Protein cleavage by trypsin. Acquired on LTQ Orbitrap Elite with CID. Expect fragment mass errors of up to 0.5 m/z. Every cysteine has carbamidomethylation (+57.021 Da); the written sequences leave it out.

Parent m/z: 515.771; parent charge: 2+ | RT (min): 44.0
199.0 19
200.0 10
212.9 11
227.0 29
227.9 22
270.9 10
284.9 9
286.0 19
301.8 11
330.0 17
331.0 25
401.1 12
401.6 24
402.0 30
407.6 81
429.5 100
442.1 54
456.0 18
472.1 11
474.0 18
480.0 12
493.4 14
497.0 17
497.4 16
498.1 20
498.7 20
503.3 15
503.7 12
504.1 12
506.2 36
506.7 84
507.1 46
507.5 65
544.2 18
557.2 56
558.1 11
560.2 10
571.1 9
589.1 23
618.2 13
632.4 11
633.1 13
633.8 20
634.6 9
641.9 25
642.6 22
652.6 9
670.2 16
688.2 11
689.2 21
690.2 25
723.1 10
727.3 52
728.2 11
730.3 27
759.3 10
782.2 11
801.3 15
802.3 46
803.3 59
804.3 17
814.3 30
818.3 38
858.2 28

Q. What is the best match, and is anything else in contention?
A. ATMGLDPGIR (very high)

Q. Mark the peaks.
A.
429.5  y_8^2
506.7  precursor-H2O^2
557.2  y_5
442.1  y_4
727.3  y_7
858.2  y_8
589.1  b_6
286.0  b_3-H2O
670.2  y_6
558.1  y_5+i
728.2  y_7+i
571.1  b_6-H2O

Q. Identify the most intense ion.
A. m/z 429.5 = y_8^2; the last 8 residues (MGLDPGIR), charge 2+.